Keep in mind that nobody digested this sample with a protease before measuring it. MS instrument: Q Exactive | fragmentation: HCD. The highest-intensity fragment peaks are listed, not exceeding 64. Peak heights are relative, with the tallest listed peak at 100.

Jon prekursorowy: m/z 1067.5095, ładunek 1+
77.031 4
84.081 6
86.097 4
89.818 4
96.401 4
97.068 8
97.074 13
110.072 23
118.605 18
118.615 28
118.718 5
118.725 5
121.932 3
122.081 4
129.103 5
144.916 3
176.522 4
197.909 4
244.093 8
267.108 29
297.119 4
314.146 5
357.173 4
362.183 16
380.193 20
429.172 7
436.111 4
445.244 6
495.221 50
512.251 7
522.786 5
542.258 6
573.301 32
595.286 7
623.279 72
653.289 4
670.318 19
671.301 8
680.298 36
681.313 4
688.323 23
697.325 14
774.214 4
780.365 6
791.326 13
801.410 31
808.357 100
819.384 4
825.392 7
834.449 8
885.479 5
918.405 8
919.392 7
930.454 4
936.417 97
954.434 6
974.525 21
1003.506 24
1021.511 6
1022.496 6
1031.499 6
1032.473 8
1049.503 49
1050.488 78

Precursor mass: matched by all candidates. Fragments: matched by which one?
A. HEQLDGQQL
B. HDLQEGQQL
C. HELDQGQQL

Candidate C: HELDQGQQL. The number of matched b and y ions is 8 for A, 6 for B and 12 for C.

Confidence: high, 99%
Annotation:
ion	m/z
b7	808.357
b8	936.417
prec-NH3	1050.488
b5	623.279
b4	495.221
prec-H2O	1049.503
b6	680.298
y5	573.301
y7	801.410
b2	267.108
imm(H)	110.072
y6	688.323
b3	380.193
y6-H2O	670.318
b7-NH3	791.326
y6-NH3	671.301
b8-H2O	918.405
DQ internal	244.093
b8-NH3	919.392
a5	595.286
DQGQ internal	429.172
a7	780.365
y4	445.244
QGQ internal	314.146
y8	930.454
imm(L/I)	86.097